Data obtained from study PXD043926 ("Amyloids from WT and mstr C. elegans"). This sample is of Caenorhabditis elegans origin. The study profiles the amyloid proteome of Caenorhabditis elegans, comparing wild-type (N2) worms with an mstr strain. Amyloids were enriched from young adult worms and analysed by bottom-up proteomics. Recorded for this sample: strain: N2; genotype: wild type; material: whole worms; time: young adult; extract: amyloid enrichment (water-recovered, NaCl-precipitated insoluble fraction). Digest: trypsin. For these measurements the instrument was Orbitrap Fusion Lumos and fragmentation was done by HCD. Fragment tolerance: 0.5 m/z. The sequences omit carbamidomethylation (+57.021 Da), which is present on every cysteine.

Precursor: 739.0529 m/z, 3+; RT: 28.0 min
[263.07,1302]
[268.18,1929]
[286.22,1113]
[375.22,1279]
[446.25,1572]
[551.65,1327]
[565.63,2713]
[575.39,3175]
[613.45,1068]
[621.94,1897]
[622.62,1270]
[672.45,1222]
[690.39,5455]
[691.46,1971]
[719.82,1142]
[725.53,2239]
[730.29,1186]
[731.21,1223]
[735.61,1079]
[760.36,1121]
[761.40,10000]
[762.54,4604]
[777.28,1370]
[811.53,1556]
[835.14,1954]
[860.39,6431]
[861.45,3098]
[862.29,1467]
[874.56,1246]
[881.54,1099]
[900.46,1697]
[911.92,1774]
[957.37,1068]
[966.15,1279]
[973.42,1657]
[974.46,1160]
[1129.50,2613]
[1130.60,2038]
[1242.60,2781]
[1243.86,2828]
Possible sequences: {"ATLLQSEKEELLVAN[Deamidated]EAAER": "very high"}
Chemical formula: C94H159N25O36 | Theoretical neutral mass: 2214.1380 Da | Mass error: -0.5 ppm | Intensity explained: 66% | Neutral mass: 2214.137 Da | Stretches of unproven order: A1-L3, L4-E10, A18-R20
Marked peaks: y3 at 375.22; y4 at 446.25; y5 at 575.39; y6 at 690.39; y7 at 761.40; y8 at 860.39; y9 at 973.42; b3 at 286.22; b10 at 1129.50; b10^2+ at 565.63; b11 at 1242.60; b11^2+ at 621.94; b3-H2O at 268.18; b7-H2O at 725.53; y6 isotope at 691.46; y7 isotope at 762.54; y8 isotope at 861.45; y9 isotope at 974.46; b10 isotope at 1130.60